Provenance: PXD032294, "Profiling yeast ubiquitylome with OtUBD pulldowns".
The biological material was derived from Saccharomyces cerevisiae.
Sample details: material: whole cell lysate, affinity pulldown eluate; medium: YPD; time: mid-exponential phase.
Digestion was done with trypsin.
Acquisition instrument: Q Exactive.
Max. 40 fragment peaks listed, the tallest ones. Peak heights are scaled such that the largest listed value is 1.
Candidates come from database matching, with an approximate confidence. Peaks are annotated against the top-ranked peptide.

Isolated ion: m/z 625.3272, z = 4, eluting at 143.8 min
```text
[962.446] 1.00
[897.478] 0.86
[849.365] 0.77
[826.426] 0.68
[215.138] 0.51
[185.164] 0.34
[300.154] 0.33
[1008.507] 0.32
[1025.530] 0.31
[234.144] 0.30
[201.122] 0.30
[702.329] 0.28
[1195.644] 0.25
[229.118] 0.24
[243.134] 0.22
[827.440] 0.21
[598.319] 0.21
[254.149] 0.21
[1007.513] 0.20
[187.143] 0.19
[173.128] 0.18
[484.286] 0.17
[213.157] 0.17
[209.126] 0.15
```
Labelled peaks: int(LS-CO) = 173.13; int(LV-CO) = 185.16; int(LS) = 201.12; int(LV) = 213.16; int(LE-CO) = 215.14; int(LD) = 229.12; y2 = 234.14; int(LE) = 243.13; int(IEG) = 300.15; y4 = 484.29; y11++ = 598.32; b6 = 702.33; b7 = 849.37; y8 = 897.48; b8 = 962.45; y9-H2O = 1007.51; y9-NH3 = 1008.51; y9 = 1025.53; y11 = 1195.64
Putative peptide: SKLEEDM(ox)LVIEGLQANLDHLSK 90%
Modifications: oxidation on M7 | Molecular formula: C107H180N28O38S | Mass error: +2.5 ppm | Matched intensity: 83% | Backbone bonds with an ion: 8 of 21 | From protein: RING finger protein ETP1 (ETP1, P38748) | Neutral mass: 2497.280 Da | Residues the ladder does not order: S1-D6, V9-E11, G12-L13, A15-D18, H19-L20, S21-K22